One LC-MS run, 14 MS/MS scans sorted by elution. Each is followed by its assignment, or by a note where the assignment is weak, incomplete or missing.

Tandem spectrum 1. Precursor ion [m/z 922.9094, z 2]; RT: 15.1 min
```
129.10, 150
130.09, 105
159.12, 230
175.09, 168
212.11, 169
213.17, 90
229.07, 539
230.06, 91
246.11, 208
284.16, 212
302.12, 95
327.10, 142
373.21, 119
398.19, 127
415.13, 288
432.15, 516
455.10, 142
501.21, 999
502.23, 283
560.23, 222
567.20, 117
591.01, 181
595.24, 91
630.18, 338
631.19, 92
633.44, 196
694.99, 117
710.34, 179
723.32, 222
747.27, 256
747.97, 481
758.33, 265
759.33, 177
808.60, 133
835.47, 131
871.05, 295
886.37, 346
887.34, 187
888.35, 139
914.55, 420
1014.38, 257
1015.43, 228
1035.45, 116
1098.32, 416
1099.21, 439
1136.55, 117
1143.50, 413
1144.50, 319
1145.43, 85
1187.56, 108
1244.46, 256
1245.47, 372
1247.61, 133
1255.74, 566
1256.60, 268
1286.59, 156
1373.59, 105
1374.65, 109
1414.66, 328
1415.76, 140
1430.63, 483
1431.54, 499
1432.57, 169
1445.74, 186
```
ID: NNWGQTEQ(deam)QQEPSAAR
Probability: 30%
Not ruled out: NNWGQTEQQ(deam)QEPSAAR [25%]; NNWGQTEQQQ(deam)EPSAAR [25%]; NNWGQ(deam)TEQQQEPSAAR [15%]
These differ only in where the modification sits.
Peak assignments for the leading candidate: {"W immonium": 159.12, "y1": 175.09, "b2-NH3": 212.11, "b2": 229.07, "y2": 246.11, "b3-NH3": 398.19, "b3": 415.13, "b4-NH3": 455.10, "y5": 501.21, "y5 iso1": 502.23, "y6": 630.18, "y6 iso1": 631.19, "y7": 758.33, "y8": 886.37, "y8 iso1": 887.34, "y9": 1015.43, "y10": 1144.50, "y10 iso1": 1145.43, "y11": 1245.47, "y12": 1373.59, "y12 iso1": 1374.65, "y13": 1430.63, "y13 iso1": 1431.54}

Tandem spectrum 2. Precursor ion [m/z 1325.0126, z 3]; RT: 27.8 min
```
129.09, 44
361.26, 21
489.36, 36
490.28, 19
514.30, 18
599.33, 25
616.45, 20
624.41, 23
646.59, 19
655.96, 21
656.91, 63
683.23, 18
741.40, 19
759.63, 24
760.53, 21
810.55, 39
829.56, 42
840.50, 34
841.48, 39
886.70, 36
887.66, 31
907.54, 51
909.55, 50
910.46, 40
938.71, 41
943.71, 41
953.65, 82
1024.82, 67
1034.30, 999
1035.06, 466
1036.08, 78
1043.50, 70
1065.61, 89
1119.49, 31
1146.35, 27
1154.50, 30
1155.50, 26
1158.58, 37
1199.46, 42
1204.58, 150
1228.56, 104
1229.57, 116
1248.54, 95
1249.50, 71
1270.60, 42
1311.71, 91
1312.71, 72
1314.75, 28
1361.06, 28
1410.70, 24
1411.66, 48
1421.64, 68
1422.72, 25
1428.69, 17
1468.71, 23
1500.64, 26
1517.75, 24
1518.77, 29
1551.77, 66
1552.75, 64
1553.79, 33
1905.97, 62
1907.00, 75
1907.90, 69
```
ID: QLLPSGRTSPDSAPAPTAASTPHGSAESTANLLLNRTER via the M+1 peak
Probability: 55%
Not ruled out: other [45%]
Peak assignments: {"b13^2+": 655.96, "b20^2+": 953.65, "y19^2+": 1034.30, "b22-H2O^2+": 1043.50, "b26^2+": 1228.56, "y28^2+": 1410.70, "b20": 1905.97, "b20 iso1": 1907.00}

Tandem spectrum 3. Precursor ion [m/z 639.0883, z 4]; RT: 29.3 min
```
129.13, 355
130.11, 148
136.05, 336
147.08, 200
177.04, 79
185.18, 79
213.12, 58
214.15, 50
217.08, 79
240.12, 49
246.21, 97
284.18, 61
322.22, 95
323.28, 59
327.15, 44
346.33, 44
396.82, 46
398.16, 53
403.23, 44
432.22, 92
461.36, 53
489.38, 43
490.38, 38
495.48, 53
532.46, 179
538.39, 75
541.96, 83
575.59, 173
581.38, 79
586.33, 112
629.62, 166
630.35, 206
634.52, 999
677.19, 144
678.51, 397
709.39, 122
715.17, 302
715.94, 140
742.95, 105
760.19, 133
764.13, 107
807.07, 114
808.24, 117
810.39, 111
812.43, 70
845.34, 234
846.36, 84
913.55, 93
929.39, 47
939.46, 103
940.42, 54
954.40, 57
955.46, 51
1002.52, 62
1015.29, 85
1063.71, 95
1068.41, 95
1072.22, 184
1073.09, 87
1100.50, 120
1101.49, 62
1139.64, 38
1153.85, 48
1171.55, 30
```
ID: QIRPLSDEEKAGLRYSANNYVK via the M+2 peak
Probability: 65%
Not ruled out: QIRPLSDEEKAGLRYSAN(deam)NYVK via the M+1 peak [15%]; QIRPLSDEEKAGLRYSANN(deam)YVK via the M+1 peak [15%]
Either deamidation, or the instrument picked a heavier isotope.
Peak assignments for the leading candidate: {"y1-H2O": 129.13, "Y immonium": 136.05, "y1": 147.08, "y2": 246.21, "y14^3+": 538.39, "y15^3+": 581.38, "b15^3+": 586.33, "b18^3+ or b6-H2O": 677.19, "y12^2+": 678.51, "b19^3+": 715.17, "y14^2+": 807.07, "b7": 810.39, "b16-H2O^2+": 913.55, "b8": 939.46, "b18^2+": 1015.29, "b9": 1068.41, "b19^2+": 1072.22, "b20^2+": 1153.85}

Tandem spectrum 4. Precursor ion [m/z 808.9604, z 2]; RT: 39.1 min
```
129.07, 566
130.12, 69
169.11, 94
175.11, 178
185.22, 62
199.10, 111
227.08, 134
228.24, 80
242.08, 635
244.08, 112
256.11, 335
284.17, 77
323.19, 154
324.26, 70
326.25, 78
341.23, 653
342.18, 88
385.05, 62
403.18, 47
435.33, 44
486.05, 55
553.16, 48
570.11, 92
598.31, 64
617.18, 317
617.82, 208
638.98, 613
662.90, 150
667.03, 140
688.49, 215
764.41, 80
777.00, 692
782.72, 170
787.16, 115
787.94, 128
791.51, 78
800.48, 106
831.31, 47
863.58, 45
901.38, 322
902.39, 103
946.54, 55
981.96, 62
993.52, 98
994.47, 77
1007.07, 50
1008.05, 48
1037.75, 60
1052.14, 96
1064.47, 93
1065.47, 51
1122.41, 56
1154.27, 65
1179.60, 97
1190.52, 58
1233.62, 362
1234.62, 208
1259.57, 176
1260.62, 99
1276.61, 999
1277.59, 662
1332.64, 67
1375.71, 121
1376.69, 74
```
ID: LKVPGETQTGK(carb)LFR
Probability: 85%
Not ruled out: other [15%]
Formula: C72H121N21O21; Explained intensity: 44%; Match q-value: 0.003
Peak assignments: {"y1": 175.11, "b2": 242.08, "b3-H2O": 323.19, "b3": 341.23, "y3": 435.33, "y11^2+": 638.98, "y12^2+": 688.49, "y6": 764.41, "y8": 993.52, "y9": 1122.41, "y10": 1179.60, "y11-NH3": 1259.57, "y11-NH3 iso1": 1260.62, "y11": 1276.61, "y11 iso1": 1277.59, "y12": 1375.71, "y12 iso1": 1376.69}

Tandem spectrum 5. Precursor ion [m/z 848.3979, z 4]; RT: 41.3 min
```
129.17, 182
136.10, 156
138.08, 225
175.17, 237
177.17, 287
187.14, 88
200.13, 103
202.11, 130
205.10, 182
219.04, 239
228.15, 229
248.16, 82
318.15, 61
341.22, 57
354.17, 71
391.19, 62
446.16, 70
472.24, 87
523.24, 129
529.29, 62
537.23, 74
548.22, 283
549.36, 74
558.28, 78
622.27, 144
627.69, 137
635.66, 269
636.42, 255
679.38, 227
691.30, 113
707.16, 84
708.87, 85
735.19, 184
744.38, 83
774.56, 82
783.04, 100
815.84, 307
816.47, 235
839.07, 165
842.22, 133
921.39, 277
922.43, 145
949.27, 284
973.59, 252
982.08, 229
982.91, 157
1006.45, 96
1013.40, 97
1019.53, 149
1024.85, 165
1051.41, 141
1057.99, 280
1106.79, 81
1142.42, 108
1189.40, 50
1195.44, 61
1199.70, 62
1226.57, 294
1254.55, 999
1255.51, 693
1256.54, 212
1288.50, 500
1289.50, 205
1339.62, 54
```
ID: AM(ox)VQVSDQTMHSIPTSPSHGSAAAYQGFSPQR via the M+1 peak
Probability: 90%
Formula: C143H221N43O49S2; Explained intensity: 16%; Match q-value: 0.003; From protein: Pleckstrin homology domain containing, family A member 5 (Plekha5, E9Q6H8); Residues: 535-566
Peak assignments: {"Y immonium": 136.10, "y1": 175.17, "b2": 219.04, "b3": 318.15, "b4": 446.16, "y6": 691.30, "y19^2+": 973.59, "y30^3+": 1057.99, "y22^2+": 1142.42, "b11-H2O": 1226.57, "y13": 1339.62}

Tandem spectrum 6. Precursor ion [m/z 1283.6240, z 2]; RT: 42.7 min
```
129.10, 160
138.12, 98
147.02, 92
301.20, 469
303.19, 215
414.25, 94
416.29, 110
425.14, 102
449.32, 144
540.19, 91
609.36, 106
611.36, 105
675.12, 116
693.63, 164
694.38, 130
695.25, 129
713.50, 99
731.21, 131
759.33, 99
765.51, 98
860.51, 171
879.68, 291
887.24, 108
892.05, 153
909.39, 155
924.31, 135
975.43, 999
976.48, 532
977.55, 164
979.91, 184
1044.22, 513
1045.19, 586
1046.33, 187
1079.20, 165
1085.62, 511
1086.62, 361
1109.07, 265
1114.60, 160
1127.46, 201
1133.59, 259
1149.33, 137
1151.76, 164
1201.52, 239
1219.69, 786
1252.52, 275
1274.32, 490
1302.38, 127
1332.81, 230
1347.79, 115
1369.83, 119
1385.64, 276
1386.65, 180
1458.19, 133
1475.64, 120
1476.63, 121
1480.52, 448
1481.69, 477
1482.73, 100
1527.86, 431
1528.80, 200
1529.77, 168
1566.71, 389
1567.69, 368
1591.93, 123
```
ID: YADEESSASGVRIDPTQTQNLGVK via the M+1 peak
Probability: 90%
Formula: C107H173N31O42; Explained intensity: 26%; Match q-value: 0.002
Peak assignments: {"y1-H2O": 129.10, "y1": 147.02, "y3": 303.19, "y4": 416.29, "y7": 759.33, "y8": 887.24, "y20^2+": 1044.22, "y10": 1085.62, "y10 iso1": 1086.62, "b12": 1252.52, "precursor-H2O^2+": 1274.32, "b14": 1480.52, "b14 iso1": 1481.69}

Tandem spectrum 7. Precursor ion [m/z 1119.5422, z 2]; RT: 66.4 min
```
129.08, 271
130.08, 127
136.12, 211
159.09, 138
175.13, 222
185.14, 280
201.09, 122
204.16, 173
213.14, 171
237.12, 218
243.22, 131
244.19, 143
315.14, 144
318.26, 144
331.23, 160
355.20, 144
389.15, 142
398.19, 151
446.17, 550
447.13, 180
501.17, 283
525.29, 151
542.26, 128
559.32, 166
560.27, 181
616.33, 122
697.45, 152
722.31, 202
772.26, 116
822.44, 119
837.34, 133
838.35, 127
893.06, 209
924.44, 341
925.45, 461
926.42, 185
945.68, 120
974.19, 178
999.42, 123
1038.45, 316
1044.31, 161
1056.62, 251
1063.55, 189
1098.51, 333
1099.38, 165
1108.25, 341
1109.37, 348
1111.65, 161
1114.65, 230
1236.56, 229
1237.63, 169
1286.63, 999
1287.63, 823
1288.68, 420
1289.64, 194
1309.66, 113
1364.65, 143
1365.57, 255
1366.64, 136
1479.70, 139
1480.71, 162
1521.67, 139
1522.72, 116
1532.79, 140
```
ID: VIGTATSEN(deam)GAQAISDYLGANGK
Probability: 60%
Not ruled out: VIGTATSENGAQ(deam)AISDYLGANGK [10%]; other [30%]
These differ only in where the modification sits.
Peak assignments for the leading candidate: {"y1-H2O": 129.08, "Y immonium": 136.12, "a2": 185.14, "y2": 204.16, "b2": 213.14, "y3": 318.26, "y4": 389.15, "y5": 446.17, "y5 iso1": 447.13, "b6-H2O": 525.29, "y6-NH3": 542.26, "y6": 559.32, "y7": 722.31, "y8": 837.34, "y9": 924.44, "y19-H2O^2+": 925.45, "y12": 1236.56, "y12 iso1": 1237.63, "a14": 1286.63, "y14": 1364.65, "y15": 1479.70}

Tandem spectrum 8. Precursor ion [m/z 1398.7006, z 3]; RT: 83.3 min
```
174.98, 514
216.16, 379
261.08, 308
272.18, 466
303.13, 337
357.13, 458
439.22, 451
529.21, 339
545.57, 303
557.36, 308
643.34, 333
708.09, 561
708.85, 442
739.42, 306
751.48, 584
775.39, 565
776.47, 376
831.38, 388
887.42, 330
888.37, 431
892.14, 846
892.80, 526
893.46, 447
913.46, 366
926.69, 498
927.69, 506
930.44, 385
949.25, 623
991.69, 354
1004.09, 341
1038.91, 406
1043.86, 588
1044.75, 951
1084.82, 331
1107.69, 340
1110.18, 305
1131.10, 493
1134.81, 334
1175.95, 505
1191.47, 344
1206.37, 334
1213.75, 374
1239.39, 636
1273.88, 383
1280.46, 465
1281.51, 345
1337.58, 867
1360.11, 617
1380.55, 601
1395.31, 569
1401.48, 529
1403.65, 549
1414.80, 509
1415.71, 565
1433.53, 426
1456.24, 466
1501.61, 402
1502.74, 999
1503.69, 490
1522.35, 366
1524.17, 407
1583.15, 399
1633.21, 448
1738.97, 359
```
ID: ADTSSQGALVFLSKDYEIENQN(deam)PLASPTNTLLGSAKEQR
Probability: 40%
Not ruled out: ADTSSQGALVFLSKDYEIENQ(deam)NPLASPTNTLLGSAKEQR [20%]; ADTSSQGALVFLSKDYEIEN(deam)QNPLASPTNTLLGSAKEQR [20%]; other [20%]
These differ only in where the modification sits.
From protein: FMR1-interacting protein NUFIP2 (Nufip2, Q5F2E7); Residues: 601-639
Peak assignments for the leading candidate: {"y1": 174.98, "y2": 303.13, "y7": 775.39, "b9": 831.38, "y8": 888.37, "y17^2+ or y24^3+": 892.14, "b10": 930.44, "y22^2+": 1191.47, "b22^2+": 1206.37, "y24^2+": 1337.58, "y25^2+": 1395.31, "y13": 1414.80, "y13 iso1": 1415.71, "y14": 1501.61, "y27^2+": 1502.74, "y29^2+": 1633.21, "y31^2+ or b33^2+": 1738.97}

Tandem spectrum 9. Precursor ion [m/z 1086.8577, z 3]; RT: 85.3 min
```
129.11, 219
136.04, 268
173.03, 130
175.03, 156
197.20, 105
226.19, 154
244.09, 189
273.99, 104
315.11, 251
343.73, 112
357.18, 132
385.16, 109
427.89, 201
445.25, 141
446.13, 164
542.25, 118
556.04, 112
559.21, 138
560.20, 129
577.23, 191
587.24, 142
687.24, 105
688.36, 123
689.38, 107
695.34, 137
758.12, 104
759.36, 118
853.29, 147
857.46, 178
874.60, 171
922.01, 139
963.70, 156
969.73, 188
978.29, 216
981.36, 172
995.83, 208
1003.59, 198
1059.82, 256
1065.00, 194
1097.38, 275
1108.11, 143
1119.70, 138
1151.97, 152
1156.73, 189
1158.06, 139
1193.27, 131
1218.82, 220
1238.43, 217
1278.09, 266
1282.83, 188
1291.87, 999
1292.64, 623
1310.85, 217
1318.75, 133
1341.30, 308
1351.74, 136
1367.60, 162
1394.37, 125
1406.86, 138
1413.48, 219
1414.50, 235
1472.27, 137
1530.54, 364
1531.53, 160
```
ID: ATAAMMVPFDSIKFSGNYGNMTEVSYQVAK via the M+1 peak
Probability: 85%
Not ruled out: other [15%]
Formula: C144H221N35O45S3; Explained intensity: 29%; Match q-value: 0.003
Peak assignments: {"y1-H2O": 129.11, "Y immonium": 136.04, "b2": 173.03, "b3": 244.09, "b4": 315.11, "y4": 445.25, "b5": 446.13, "b6-H2O": 559.21, "b6": 577.23, "y6": 695.34, "y16^2+": 874.60, "y23^2+": 1291.87, "y24^2+": 1341.30, "y25^2+": 1406.86, "y26^2+": 1472.27}

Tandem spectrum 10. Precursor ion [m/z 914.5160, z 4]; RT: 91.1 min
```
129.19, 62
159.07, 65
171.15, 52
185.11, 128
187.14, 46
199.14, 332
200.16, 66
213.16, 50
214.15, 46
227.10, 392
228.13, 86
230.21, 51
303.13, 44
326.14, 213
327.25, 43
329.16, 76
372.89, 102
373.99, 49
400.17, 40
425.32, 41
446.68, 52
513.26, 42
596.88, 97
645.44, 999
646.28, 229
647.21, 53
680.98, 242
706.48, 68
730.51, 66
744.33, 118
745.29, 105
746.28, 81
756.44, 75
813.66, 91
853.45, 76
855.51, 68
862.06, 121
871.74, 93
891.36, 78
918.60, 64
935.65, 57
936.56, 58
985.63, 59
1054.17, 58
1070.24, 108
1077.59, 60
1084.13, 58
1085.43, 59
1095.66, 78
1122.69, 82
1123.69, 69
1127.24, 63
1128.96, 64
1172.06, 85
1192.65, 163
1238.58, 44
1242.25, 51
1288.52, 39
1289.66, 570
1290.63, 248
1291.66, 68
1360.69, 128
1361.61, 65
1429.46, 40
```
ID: IIVVSDEVAADTVRK(carb)TLLTQVAPPGVTAHVVDVAK
Probability: 35%
Not ruled out: other [65%]
Peak assignments: {"y3^2+": 159.07, "a2": 199.14, "b2": 227.10, "b3": 326.14, "b4": 425.32, "y5-H2O": 513.26, "y12^2+": 596.88, "y13^2+": 645.44, "y14^2+": 680.98, "y15^2+": 730.51, "b7": 756.44, "b8": 855.51, "b16-H2O^2+": 862.06, "b17-H2O^2+": 918.60, "y11": 1095.66, "y22^2+": 1172.06, "y12": 1192.65, "y13": 1289.66, "y13 iso1": 1290.63, "y14": 1360.69, "y14 iso1": 1361.61}

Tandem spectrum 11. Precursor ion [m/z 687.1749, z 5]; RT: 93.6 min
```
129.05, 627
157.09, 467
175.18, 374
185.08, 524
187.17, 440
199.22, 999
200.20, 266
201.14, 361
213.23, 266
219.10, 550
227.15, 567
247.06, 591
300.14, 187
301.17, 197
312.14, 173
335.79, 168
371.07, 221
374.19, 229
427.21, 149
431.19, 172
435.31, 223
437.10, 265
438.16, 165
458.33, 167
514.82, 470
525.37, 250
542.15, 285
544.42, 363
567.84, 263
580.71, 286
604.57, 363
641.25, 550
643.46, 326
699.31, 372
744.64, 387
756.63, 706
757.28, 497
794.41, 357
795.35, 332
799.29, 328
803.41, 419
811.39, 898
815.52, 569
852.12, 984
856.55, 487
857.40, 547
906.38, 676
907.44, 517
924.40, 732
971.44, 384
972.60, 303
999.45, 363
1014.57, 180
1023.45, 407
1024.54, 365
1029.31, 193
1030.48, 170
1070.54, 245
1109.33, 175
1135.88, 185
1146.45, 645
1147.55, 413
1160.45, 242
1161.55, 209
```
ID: DGKQLPPHVRIWDSVTLNTLHVIGIGFFDR via the M+1 peak
Probability: 99%
Formula: C158H244N44O42; Explained intensity: 29%; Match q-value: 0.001; From protein: Echinoderm microtubule-associated protein-like 1 (Eml1, Q05BC3); Residues: 296-325
Peak assignments: {"y1-H2O": 157.09, "y1": 175.18, "b3": 301.17, "y3": 437.10, "b5": 542.15, "y10^2+": 580.71, "y5": 641.25, "y7": 811.39, "b14^2+": 815.52, "y15^2+": 852.12, "y8": 924.40, "y9": 1023.45, "b18^2+": 1029.31, "b19-H2O^2+": 1070.54, "b20^2+": 1135.88, "y10": 1160.45, "y10 iso1": 1161.55}

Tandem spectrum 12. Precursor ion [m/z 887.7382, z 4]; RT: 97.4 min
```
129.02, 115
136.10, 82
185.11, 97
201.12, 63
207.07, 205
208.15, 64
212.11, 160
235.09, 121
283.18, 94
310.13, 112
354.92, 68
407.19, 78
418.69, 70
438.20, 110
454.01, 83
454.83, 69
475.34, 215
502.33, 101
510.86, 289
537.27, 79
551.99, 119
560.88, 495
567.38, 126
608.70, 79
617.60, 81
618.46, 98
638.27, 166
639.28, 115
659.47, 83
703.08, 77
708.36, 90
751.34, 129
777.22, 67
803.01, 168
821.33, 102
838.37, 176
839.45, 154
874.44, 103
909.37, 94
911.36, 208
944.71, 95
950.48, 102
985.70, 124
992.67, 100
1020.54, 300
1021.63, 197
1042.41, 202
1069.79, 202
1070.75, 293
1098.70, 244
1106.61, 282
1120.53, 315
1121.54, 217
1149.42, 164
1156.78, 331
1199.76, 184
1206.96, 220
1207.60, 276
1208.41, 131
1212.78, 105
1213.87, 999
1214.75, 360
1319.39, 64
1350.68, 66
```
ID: LPIRVELQALTTSDFERILTEPNASITVQYK via the M+2 peak
Probability: 98%
Formula: C159H261N41O50; Explained intensity: 56%; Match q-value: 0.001
Peak assignments: {"y1-H2O": 129.02, "Y immonium": 136.10, "y2": 310.13, "b6^2+": 354.92, "y3": 438.20, "b8^2+": 475.34, "b9^2+": 510.86, "y4": 537.27, "y10^2+": 560.88, "b10^2+": 567.38, "y5": 638.27, "b6": 708.36, "y6": 751.34, "b7 or y7-NH3": 821.33, "y7": 838.37, "y8": 909.37, "b17^2+": 985.70, "b9": 1020.54, "b9 iso1": 1021.63, "b18^2+": 1042.41, "b19^2+": 1098.70, "y10": 1120.53, "y10 iso1": 1121.54, "b20^2+": 1149.42, "y20^2+": 1156.78, "y21^2+": 1207.60, "b21^2+": 1213.87, "b23^2+": 1319.39, "y12": 1350.68}

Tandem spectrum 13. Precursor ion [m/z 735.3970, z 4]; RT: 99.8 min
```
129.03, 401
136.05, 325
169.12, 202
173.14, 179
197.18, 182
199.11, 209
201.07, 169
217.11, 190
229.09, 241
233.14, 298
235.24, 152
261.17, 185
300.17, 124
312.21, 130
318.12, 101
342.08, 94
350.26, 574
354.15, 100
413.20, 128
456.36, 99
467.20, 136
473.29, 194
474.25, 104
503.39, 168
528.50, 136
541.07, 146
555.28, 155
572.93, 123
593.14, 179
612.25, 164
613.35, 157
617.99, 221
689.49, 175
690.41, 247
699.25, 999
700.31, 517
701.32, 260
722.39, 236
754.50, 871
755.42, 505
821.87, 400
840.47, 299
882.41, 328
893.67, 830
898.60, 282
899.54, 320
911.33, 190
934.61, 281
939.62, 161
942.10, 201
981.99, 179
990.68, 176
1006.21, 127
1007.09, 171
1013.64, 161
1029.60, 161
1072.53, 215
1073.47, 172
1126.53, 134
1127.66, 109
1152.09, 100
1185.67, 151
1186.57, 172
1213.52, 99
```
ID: TDHILFIASGAFQIAKPSDLIPELQGR(cit)
Probability: 35%
Not ruled out: TDHILFIASGAFQIAKPSDLIPELQ(deam)GR [25%]; TDHILFIASGAFQ(deam)IAKPSDLIPELQGR [15%]; TDHILFIASGAFQIAKPSDLIPELQGR via the M+1 peak [5%]; other [20%]
Peak assignments for the leading candidate: {"b2-H2O": 199.11, "b2": 217.11, "y2": 233.14, "b3": 354.15, "b8^2+ or y4-H2O": 456.36, "b4": 467.20, "b10^2+": 528.50, "b7": 840.47, "b8": 911.33, "b19^2+": 1007.09, "b11": 1126.53, "b11 iso1": 1127.66}

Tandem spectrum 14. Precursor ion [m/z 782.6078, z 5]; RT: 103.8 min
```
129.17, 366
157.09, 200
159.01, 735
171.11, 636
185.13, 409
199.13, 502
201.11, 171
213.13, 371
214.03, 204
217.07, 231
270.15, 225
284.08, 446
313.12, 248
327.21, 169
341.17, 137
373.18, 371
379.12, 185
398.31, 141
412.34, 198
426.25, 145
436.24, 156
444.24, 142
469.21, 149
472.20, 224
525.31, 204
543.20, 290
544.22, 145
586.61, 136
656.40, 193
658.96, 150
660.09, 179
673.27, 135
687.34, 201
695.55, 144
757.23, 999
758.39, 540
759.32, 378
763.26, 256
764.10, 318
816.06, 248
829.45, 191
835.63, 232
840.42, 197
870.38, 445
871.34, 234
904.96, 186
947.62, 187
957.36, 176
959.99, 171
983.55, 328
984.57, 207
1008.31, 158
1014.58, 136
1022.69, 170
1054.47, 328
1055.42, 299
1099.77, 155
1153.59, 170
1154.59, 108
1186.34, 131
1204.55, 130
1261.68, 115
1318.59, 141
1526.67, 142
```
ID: VVAAAIEQNYDERGIVWPDAIAPFQVAILPMNMHK via the M+2 peak
Probability: 75%
Not ruled out: VVAAAIEQN(deam)YDERGIVWPDAIAPFQVAILPMNMHK via the M+1 peak [10%]; other [15%]
Either deamidation, or the instrument picked a heavier isotope.
Peak assignments for the leading candidate: {"W immonium": 159.01, "a2": 171.11, "b2": 199.13, "b3": 270.15, "y2": 284.08, "b4": 341.17, "y6^2+": 379.12, "b5": 412.34, "b6": 525.31, "y6": 757.23, "y6 iso1": 758.39, "y13^2+": 763.26, "y7": 870.38, "y7 iso1": 871.34, "y8": 983.55, "y8 iso1": 984.57, "y9": 1054.47, "b20^2+": 1099.77, "y10": 1153.59, "y10 iso1": 1154.59}

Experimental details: Protein cleavage by trypsin. MS instrument: Orbitrap Fusion | fragmentation: HCD. Fragment masses are of low resolution, good to about 0.5 m/z.